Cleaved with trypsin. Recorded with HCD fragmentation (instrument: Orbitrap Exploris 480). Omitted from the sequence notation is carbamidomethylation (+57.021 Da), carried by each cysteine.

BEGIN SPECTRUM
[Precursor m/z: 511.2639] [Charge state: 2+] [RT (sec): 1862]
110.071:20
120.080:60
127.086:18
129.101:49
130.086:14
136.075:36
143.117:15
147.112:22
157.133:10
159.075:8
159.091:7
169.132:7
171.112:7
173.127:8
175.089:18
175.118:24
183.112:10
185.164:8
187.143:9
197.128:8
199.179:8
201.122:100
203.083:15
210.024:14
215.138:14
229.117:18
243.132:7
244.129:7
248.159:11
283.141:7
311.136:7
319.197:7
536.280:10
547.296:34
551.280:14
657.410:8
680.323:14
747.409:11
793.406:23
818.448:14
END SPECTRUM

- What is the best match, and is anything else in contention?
  DILETMATK (very strong)

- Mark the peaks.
  - 147.112: y(1)
- 248.159: y(2)
- 319.197: y(3)
- 551.280: y(5)
- 680.323: y(6)
- 793.406: y(7)
- 229.117: b(2)
- 129.101: y(1)-H2O
- 130.086: y(1)-NH3
- 201.122: a(2)

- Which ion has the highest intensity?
  The peak at m/z 201.122 is the ion a(2), which here means the first 2 residues (DI), charge 1+, minus CO.